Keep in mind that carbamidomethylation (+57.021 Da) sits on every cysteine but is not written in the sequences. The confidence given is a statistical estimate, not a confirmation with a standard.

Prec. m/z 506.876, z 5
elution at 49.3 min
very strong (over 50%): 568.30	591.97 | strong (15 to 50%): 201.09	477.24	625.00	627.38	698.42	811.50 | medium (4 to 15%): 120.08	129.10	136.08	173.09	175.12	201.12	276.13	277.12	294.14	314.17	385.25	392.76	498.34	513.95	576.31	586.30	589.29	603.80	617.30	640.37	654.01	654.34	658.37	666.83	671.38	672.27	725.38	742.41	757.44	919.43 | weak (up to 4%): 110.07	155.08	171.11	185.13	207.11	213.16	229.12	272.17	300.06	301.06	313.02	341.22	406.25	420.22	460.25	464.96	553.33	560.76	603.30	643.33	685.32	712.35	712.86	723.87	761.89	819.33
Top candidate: KILDTSVAYVRGEENLAGWRPR
Confidence: 90%
Modified residues: none; Monoisotopic mass: 2529.3452 Da; Cleavages seen: 9 of 21; Order not shown by the fragments: K1-T5, V10-L16, G18-R20
Annotation: 175.12 y1, 272.17 y2, 671.38 y5, 742.41 y6, 513.95 y13^3, 568.30 y14^3, 591.97 y15^3, 625.00 y16^3, 654.01 y17^3, 658.37 b6, 757.44 b7, 654.34 y5-17, 725.38 y6-17, 712.35 y12-17^2, 761.89 y13-17^2, 553.33 b5-18, 640.37 b6-18, 171.11 int VA, 185.13 int LA, 201.12 int LD-28, 229.12 int LD, 136.08 immonium Y, 712.86 y12-17^2 M+1

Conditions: This one is from Homo sapiens. The enzyme used for digestion was trypsin. Note that fragmentation was by HCD.